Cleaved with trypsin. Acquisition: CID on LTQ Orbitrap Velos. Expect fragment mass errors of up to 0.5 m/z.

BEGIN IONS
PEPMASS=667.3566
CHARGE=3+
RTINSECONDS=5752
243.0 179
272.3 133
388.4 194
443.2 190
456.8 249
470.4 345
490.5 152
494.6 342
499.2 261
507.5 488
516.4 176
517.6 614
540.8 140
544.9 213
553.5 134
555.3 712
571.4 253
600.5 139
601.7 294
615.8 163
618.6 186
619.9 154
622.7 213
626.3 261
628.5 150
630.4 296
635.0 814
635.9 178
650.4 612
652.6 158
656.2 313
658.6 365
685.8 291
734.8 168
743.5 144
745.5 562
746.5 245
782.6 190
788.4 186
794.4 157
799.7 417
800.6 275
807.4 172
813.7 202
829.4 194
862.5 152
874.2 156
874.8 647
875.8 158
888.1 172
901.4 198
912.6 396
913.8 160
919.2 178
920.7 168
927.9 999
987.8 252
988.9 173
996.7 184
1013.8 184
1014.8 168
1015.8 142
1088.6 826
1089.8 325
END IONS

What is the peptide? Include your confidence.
{"LQDLTNNITLEDLEQLK": "99%"}

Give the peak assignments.
b16++ = 927.9; y9 = 1088.6; b10-H2O++ = 555.3; y7 = 874.8; y4 = 517.6; y6 = 745.5; b9++ = 507.5; b7 = 799.7; b8 = 912.6; y11++ = 658.6; b4 = 470.4; y8++ = 494.6; y5 = 630.4; y10++ = 601.7; b7 M+1 = 800.6; b5 = 571.4; y8 = 987.8; y6 M+1 = 746.5; y9++ = 544.9; y3 = 388.4; b7-NH3 = 782.6; b9 = 1013.8; y8 M+1 = 988.9; b14++ = 807.4; b8 M+1 = 913.8; y7 M+1 = 875.8; b11++ = 628.5; b5-H2O = 553.5

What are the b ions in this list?
b4, b5, b7, b8, b9, b11, b14 and b16.

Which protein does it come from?
Astrocytic phosphoprotein PEA-15 (PEA15, Q15121), residues 8 to 24.